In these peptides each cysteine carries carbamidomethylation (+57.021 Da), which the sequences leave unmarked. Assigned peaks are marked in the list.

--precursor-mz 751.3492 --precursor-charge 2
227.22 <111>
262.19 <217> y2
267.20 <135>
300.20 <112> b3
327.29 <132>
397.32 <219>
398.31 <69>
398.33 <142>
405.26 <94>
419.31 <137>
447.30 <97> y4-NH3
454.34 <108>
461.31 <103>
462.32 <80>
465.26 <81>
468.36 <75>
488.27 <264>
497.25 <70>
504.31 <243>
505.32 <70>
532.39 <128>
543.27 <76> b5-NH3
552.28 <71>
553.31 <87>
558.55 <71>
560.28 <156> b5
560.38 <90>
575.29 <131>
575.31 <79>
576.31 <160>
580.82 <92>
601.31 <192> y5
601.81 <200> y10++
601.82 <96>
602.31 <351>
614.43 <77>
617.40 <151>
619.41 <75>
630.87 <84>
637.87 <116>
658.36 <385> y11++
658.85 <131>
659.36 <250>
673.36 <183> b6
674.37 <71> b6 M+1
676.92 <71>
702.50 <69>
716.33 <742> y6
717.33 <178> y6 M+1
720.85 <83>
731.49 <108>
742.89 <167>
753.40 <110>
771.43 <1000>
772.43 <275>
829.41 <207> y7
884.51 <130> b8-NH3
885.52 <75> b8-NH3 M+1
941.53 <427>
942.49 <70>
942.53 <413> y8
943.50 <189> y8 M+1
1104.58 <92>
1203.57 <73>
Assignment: ADIMELLN(deam)HSDSR, probability 75% or other, probability 25%

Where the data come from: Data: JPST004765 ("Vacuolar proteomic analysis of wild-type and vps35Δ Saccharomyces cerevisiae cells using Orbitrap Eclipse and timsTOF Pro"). Source species: Saccharomyces cerevisiae. Experimental condition: strain: BY4741; material: isolated vacuoles; genotype: vps35 deletion; time: stationary phase. For digestion, trypsin was used. Low-resolution MS/MS; allow 0.5 m/z on fragment masses.